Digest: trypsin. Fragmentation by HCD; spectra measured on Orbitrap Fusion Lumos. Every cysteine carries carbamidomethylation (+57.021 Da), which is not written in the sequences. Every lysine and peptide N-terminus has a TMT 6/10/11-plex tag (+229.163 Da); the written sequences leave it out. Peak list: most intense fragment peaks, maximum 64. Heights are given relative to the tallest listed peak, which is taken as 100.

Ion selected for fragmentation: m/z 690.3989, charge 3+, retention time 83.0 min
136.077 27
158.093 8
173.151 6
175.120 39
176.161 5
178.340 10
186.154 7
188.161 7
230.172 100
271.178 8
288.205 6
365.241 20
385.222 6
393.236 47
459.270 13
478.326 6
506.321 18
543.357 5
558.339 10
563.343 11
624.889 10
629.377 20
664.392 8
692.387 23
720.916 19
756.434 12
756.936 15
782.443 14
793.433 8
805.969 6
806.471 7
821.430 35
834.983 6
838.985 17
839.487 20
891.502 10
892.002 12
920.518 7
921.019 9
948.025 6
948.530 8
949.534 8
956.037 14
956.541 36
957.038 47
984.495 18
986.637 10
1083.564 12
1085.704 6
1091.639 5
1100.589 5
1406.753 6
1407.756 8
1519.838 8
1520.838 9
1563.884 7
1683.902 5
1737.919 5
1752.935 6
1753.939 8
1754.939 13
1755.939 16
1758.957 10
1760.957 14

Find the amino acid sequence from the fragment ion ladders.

Given a precursor m/z of 690.3989 and a charge of 3+, the neutral mass equals 2068.175 Da.

y series (read from the C-terminus; start 19.018, water plus a proton):
y1 175.120: +156.102 = R
y2 288.205: +113.085 = L/I
y4 459.270: +171.065 = a gap (could be G + N, in either order)
y5 558.339: +99.069 = V
y6 629.377: +71.038 = A
y7 986.637: +357.260 = K(+229.16)
y8 1085.704: +99.067 = V
y? 1563.884: +478.180 = a gap, not read here
End of the y ladder to MH+: 505.30 = a gap (could be L/I + Y, after taking off the terminal +229.16, in either order)

Reading the b ions from the N-terminus, with a proton (1.007) as the start:
b1 393.236: +392.229 = Y with the terminal +229.16
b2 506.321: +113.085 = L/I
b3 563.343: +57.022 = G
b4 692.387: +129.044 = E
b5 821.430: +129.043 = E
b6 984.495: +163.065 = Y
b7 1083.564: +99.069 = V

Reading, N- to C-terminus: YLGEEYVKAV{171.065}LR (unresolved stretches are given as masses). Mass does not tell L from I, so L stands for either.

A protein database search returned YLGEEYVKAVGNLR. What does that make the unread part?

171.065 = GN (calculated 171.064)
Total: 2068.172 Da calculated, 2068.175 Da from the precursor.

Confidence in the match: confident
Peak identities: whole tag 230.172; b1 393.236; y1 175.120; b5 821.430; immonium Y 136.077; b4 692.387; y6 629.377; a1 365.241; y13++ 13C 839.487; b8++ 720.916; b6 984.495; b2 506.321; y13++ 838.985; b9++ 13C 756.936; y12++ 782.443; y4 459.270; b9++ 756.434; b12++ 13C 892.002; b7 1083.564; b3 563.343; y5 558.339; y9++ 624.889; y7 986.637; b12++ 891.502; y2-NH3 271.178; y1-NH3 158.093; a5 793.433; a4 664.392; b10++ 13C 806.471; y12 1563.884; y8 1085.704; y2 288.205; y3-NH3 385.222; a2 478.326; b10++ 805.969; y8++ 543.357